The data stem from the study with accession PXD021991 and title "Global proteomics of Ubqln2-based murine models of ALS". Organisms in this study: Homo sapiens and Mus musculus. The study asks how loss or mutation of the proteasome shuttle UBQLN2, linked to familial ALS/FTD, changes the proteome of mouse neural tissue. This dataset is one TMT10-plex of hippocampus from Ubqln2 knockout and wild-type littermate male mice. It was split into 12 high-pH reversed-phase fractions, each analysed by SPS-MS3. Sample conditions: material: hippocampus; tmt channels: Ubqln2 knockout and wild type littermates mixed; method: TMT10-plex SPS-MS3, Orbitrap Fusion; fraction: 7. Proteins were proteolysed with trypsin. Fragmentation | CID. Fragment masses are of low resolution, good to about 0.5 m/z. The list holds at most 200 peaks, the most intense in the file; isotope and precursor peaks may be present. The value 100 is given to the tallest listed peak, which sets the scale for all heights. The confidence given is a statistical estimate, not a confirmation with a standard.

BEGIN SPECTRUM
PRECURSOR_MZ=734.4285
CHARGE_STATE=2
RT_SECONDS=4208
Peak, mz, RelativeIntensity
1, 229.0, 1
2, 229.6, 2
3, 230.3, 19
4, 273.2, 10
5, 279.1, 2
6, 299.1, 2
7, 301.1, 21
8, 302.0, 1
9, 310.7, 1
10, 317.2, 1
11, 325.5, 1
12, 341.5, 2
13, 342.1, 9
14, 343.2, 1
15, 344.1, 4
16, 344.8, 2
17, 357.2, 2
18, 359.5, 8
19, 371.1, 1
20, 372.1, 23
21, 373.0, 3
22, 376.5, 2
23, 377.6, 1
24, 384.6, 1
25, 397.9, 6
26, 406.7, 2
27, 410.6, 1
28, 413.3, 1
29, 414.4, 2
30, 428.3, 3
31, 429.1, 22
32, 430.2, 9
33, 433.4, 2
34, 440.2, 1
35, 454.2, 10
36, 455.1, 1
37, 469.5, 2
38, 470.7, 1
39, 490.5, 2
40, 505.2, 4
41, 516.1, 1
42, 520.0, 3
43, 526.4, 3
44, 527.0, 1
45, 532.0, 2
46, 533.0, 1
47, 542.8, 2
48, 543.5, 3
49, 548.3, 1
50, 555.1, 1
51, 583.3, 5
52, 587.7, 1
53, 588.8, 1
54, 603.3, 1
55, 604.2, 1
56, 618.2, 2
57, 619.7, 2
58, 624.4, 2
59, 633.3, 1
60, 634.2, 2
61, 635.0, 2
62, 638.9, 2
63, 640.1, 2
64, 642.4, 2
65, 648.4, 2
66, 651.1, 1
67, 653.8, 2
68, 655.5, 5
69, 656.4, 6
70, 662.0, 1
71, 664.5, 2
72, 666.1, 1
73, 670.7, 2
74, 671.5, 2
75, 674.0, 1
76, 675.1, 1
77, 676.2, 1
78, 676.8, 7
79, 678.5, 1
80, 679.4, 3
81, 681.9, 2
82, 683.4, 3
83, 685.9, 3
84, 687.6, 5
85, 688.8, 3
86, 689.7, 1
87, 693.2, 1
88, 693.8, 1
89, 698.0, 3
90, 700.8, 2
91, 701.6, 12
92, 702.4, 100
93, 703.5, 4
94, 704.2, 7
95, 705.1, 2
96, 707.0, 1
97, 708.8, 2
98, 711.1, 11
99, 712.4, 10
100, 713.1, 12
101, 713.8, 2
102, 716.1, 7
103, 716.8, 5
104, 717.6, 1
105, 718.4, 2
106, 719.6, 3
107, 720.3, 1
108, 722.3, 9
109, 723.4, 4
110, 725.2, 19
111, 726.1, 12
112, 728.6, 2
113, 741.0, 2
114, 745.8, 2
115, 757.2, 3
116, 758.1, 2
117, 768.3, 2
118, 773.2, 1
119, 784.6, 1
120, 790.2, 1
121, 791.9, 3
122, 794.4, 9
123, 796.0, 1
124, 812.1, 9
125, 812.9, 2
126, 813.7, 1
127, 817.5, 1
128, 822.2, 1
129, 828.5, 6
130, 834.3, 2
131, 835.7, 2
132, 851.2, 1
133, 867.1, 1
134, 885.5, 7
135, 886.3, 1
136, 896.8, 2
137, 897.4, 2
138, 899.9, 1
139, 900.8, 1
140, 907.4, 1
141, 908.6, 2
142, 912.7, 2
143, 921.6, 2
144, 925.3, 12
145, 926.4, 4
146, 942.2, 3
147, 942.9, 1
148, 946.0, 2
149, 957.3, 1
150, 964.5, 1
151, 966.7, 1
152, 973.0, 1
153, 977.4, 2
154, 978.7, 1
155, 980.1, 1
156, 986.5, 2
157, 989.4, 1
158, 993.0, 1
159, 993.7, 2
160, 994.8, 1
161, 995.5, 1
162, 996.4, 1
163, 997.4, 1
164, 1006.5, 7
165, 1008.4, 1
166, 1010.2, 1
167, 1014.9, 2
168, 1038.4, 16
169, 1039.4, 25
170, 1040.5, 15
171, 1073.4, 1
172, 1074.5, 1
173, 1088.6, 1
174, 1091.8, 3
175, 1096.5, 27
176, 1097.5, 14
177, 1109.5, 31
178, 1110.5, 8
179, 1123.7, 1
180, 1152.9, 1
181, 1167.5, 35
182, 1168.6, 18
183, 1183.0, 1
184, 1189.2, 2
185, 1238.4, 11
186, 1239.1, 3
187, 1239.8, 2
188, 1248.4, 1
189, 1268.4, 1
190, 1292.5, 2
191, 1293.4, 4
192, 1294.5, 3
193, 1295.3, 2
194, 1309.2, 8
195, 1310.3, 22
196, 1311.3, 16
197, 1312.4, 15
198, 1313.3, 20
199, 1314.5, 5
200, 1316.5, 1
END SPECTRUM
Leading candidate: [TMT6plex]-AAGPGGATLLAPSR
Chance of being right: 0.99
Mods: a TMT 6/10/11-plex tag on the N-terminus
Monoisotopic mass: 1466.8408 Da
Mass error: +1.1 ppm
Matched intensity: 34%
Cleavages seen: 8 of 13
Source protein: Apical junction component 1 homolog (Ajm1, A2AJA9)
Residues: 617-630
Organism: Mus musculus
Observed mass: 1466.842 Da
Stretches of unproven order: P4-G5, G6-A7, T8-L9, P12-R14
Fragment annotation:
| m/z | ion |
|---|---|
| 301.1 | b1 |
| 344.1 | a2 |
| 372.1 | b2 |
| 373.0 | b2 13C |
| 429.1 | b3 |
| 583.3 | b5 |
| 711.1 | b7 |
| 725.2 | parent-H2O 2+ |
| 757.2 | y7 |
| 885.5 | y9 |
| 886.3 | y9 13C |
| 897.4 | a9 |
| 925.3 | b9 |
| 926.4 | b9 13C |
| 1038.4 | b10 |
| 1039.4 | y11 |
| 1040.5 | y11 13C |
| 1096.5 | y12 |
| 1097.5 | y12 13C |
| 1109.5 | b11 |
| 1110.5 | b11 13C |
| 1167.5 | y13 |
| 1168.6 | y13 13C |